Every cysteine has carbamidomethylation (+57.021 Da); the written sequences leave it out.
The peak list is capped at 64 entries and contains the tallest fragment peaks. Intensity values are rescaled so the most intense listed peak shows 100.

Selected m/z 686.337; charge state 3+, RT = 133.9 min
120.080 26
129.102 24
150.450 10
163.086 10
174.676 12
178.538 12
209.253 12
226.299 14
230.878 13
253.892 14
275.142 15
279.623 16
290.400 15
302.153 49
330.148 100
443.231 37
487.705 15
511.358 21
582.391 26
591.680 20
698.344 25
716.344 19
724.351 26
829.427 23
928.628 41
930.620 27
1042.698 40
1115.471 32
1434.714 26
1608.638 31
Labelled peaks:
724.351 → y6
1115.471 → y9
716.344 → b6
829.427 → b7
129.102 → y1-H2O
698.344 → b6-H2O
120.080 → F immonium
Best match: KEDLETIIDEFFSDIDK, fairly confident
Explained intensity: 23%; Cleavages seen: 4 of 16; Stretches of unproven order: K1-T6, D9-F11, F12-K17

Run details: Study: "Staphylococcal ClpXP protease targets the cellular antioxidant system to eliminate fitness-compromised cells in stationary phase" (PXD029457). Sample origin: Staphylococcus aureus. Digestion of the proteins employed trypsin. The instrument used was Orbitrap Fusion Lumos.